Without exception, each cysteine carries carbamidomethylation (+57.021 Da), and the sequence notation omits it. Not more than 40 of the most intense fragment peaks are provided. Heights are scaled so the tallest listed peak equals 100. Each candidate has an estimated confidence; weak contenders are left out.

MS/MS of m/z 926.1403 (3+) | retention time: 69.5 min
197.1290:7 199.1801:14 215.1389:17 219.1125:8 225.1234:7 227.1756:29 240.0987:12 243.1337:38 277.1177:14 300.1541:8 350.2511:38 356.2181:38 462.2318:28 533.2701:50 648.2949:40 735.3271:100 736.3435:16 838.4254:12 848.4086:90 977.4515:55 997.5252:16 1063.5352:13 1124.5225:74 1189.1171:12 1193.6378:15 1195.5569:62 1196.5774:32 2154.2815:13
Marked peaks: 462.23 [y4]; 533.27 [y5 +A]; 648.29 [y6 +D]; 735.33 [y7 +S]; 848.41 [y8 +L]; 977.45 [y9 +E]; 1124.52 [y10 +F]; 1195.56 [y11 +A]; 227.18 [b2 +IL]; 356.22 [b3 +E]; 997.53 [b9]; 1193.64 [b11-H2O]; 199.18 [a2]; 197.13 [int(LT-H2O)]; 215.14 [int(LT)]; 219.11 [int(AF)]; 225.12 [int(LE-H2O)]; 243.13 [int(LE)]; 277.12 [int(FE)]; 300.15 [int(IEG)]
Sequences that fit:
- ILEIEGLNDLTLEQAFELSDASAER [strong, 90%]
Modified residues: none
Calculated monoisotopic mass: 2775.3814 Da
Precursor mass error: +6.3 ppm
Share of listed intensity explained: 83%
Bonds covered: 11 of 24
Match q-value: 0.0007
Neutral mass: 2775.399 Da
Stretches of unproven order: I4-D9, L10-Q14, S22-R25

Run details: Protease for the digest: trypsin. Instrument used: Q Exactive.